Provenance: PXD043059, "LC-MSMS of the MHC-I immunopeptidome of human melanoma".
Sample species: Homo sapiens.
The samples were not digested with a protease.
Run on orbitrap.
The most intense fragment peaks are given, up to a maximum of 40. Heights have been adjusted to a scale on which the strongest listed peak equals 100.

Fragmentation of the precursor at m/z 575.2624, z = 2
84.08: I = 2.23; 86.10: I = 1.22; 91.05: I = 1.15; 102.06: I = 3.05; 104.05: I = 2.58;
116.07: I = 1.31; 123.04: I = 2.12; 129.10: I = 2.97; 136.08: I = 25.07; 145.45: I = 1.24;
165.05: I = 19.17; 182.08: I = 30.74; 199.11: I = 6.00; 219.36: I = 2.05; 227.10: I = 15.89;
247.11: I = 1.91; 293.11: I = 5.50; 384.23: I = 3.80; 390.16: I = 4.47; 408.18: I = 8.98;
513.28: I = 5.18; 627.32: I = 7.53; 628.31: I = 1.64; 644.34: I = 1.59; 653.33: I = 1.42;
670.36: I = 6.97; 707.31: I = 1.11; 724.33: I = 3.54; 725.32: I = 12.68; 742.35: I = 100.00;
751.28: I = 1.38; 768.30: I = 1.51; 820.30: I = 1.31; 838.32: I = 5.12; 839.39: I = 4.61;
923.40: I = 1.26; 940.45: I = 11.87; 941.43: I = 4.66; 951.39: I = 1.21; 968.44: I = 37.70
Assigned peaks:
- Imm-L/I, 86.10
- Imm-E, 102.06
- Imm-Y, 136.08
- y1, 182.08
- int PE-28, 199.11
- int PE, 227.10
- y2-18, 293.11
- b3, 384.23
- y3-18, 390.16
- y3, 408.18
- b4, 513.28
- b5, 627.32
- b6-18, 724.33
- b6-17, 725.32
- b6, 742.35
- a8, 940.45
- b8, 968.44
Putative peptide: RINENDPEY
ID confidence: 99%
Close rivals: none
Chemical formula: C48H72N14O19
Calculated mass: 1148.5098 Da
Mass error: +0.4 ppm
From protein: Gamma-adducin (ADD3, Q9UEY8)
Species: Homo sapiens
Measured neutral mass: 1148.510 Da
Residues whose order the peaks leave open: R1-N3, P7-E8